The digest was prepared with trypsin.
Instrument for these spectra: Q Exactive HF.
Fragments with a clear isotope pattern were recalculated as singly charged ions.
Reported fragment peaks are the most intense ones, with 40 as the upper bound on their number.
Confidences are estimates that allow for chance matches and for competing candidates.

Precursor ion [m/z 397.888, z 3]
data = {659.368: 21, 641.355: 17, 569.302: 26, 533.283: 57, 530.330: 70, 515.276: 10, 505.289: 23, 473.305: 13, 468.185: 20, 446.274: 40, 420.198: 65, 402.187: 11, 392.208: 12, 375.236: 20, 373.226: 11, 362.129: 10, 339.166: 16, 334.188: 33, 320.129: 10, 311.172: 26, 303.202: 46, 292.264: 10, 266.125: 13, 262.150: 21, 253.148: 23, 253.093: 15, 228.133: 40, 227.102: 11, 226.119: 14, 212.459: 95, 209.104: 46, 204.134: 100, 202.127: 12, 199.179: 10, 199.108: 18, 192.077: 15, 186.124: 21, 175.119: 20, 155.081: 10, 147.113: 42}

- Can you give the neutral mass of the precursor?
  1190.642 Da, which is the difference m/z − 1.00728 multiplied by 3.

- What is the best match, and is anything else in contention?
  AHGPGLEGGLVGK, almost certain

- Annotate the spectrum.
  147.113 [y1], 204.134 [y2], 303.202 [y3], 473.305 [y5], 530.330 [y6], 659.368 [y7], 209.104 [b2], 266.125 [b3], 420.198 [b5], 533.283 [b6], 186.124 [y2-H2O], 641.355 [y7-H2O], 402.187 [b5-H2O], 515.276 [b6-H2O], 505.289 [a6], 392.208 [p-NH3^3], 155.081 [int(GP)], 228.133 [int(GGL)]

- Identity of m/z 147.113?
  The ion y1 accounts for m/z 147.113: the last residue (K), charge 1+.

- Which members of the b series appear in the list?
  b2, b3, b5 and b6.

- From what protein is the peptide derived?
  Filamin-B (FLNB, O75369), residues 1045 to 1057.